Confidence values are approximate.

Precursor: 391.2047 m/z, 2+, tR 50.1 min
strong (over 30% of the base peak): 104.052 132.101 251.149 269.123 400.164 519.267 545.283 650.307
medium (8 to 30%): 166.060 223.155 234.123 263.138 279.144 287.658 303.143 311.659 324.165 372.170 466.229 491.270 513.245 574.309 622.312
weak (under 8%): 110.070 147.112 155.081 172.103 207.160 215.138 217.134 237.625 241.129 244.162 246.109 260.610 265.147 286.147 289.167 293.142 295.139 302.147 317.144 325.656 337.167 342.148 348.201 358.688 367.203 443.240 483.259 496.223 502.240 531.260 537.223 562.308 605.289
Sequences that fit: {"IHPGNML": "75%", "other": "25%"}
Identified fragments: 104.052 (immonium M); 110.070 (immonium H); 132.101 (y1); 155.081 (PG internal); 223.155 (a2); 251.149 (b2); 263.138 (y2); 269.123 (PGN internal); 317.144 (b6-NH3++); 325.656 (b6++); 348.201 (b3); 400.164 (PGNM internal); 491.270 (a5); 502.240 (b5-NH3); 519.267 (b5); 531.260 (y5); 622.312 (a6); 650.307 (b6)

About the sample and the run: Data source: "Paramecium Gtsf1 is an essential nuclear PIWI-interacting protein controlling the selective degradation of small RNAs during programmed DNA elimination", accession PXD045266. Taxon: Paramecium triaurelia. Enzyme: trypsin. Spectra from LTQ Orbitrap Elite.